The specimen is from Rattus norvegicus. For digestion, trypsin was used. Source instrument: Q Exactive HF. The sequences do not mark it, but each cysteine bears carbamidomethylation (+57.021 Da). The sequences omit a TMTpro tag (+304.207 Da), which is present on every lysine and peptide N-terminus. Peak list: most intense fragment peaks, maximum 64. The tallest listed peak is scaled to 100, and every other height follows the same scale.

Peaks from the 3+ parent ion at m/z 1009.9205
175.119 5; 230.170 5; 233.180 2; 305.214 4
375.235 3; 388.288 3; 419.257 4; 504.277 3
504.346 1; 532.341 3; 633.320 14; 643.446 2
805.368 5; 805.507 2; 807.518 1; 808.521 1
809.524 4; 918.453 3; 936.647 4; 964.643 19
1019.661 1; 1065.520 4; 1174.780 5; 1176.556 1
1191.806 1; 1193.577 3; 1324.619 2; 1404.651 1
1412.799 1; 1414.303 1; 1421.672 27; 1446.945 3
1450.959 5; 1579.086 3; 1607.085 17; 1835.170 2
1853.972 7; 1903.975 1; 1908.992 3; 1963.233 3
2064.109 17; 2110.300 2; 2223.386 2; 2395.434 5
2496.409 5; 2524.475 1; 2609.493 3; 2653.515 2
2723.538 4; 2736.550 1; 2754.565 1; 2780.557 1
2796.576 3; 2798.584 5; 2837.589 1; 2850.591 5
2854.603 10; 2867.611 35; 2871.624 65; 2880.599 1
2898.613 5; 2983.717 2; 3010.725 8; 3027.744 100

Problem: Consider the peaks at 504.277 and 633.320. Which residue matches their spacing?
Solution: The residue mass of glutamate (E) is 129.043, which matches the gap of 129.043.

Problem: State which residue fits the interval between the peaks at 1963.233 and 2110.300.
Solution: Gap 147.067: phenylalanine (F), residue mass 147.068.

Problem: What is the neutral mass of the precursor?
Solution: M = (m/z − 1.00728) × 3 = 3026.740 Da.

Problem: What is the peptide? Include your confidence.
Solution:
- NLKPIKPMQFLGDEETVR (0.99)

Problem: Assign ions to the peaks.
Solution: y1 175.119; whole tag 305.214; y3 375.235; b1 419.257; y4 504.277; a2 504.346; b2 532.341; y5 633.320; LKP internal 643.446; y7 805.368; y8 918.453; a3 936.647; b3 964.643; y9 1065.520; b5 1174.780; y10-NH3 1176.556; y10 1193.577; y11 1324.619; y12-NH3 1404.651; y12 1421.672; a6 1579.086; b6 1607.085; b8 1835.170; y13 1853.972; b9 1963.233; y15 2064.109; b10 2110.300; b11 2223.386; b13 2395.434; y16 2496.409; b14 2524.475; y17 2609.493; b15 2653.515; b16-H2O 2736.550; b16 2754.565; p 3027.744

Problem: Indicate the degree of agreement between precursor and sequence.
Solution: Error -0.4 ppm vs. calculated m/z 1009.9209.